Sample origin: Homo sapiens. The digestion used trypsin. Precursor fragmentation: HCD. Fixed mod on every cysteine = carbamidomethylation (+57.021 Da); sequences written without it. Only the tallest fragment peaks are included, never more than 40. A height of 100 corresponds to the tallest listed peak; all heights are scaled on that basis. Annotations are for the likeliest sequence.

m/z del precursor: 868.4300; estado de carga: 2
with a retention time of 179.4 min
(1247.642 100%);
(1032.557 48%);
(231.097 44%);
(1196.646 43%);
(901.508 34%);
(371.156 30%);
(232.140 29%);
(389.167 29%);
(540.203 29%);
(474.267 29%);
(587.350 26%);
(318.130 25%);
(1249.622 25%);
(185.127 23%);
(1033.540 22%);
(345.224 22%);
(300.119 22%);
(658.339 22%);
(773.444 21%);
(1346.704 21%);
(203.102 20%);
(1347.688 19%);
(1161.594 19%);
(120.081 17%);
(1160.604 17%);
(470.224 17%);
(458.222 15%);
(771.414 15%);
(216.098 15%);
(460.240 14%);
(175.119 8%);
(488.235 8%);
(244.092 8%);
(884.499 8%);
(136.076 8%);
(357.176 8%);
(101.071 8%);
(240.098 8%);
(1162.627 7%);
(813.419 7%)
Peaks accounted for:
y(1) +R 175.119
y(2) +G 232.140
y(3) +L 345.224
y(4) +E 474.267
y(5) +I 587.350
y(7) +SV 773.444
y(8) +Q 901.508
y(9) +M 1032.557
y(10) +Q 1160.604
y(11) +S 1247.642
y(12) +V 1346.704
b(2) +TE 231.097
b(3) +S 318.130
b(4) +A 389.167
b(5) +V 488.235
b(3)-H2O 300.119
b(4)-H2O 371.156
b(5)-H2O 470.224
a(2) 203.102
a(5) 460.240
internal SQ 216.098
imm Q 101.071
Sequence: TESAVSQMQSVIELGR as its M+1 isotope, probability 0.85; something else, probability 0.15
Mods: none
Species: Homo sapiens
Observed mass: 1734.845 Da (M+1 peak)
Order taken from the database: T1-E2, S10-V11